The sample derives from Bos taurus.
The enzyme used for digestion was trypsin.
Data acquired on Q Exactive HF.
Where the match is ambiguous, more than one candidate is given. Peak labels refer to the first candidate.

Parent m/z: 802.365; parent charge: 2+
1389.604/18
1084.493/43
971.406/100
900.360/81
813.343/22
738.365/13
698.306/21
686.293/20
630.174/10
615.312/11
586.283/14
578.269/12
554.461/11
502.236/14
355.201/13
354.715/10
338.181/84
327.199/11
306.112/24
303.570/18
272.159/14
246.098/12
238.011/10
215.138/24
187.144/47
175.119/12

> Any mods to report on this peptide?
Yes (oxidation on M5).

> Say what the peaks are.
{"175.119": "y1 +R", "338.181": "y2 +Y", "698.306": "y6", "813.343": "y7 +D", "900.360": "y8 +S", "971.406": "y9 +A", "1084.493": "y10 +I", "1389.604": "y13 +GTM(+15.99)", "215.138": "b2 +TL", "272.159": "b3 +G", "686.293": "y13-18(2+)", "355.201": "b4-18", "502.236": "b5-18", "615.312": "b6-18", "187.144": "a2", "306.112": "int(GTM(+15.99))"}

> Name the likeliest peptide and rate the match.
TLGTM(+15.99)IASDTSGDYR
Estimated probability: 0.99
Next best: n/a

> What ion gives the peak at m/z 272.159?
mz=272.159; ion=b3; description=the first 3 residues (TLG), charge 1+

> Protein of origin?
Annexin A7 (ANXA7, P20072), residues 440 to 454.

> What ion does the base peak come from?
That's y9 at m/z 971.406, in other words the last 9 residues (ASDTSGDYR), charge 1+.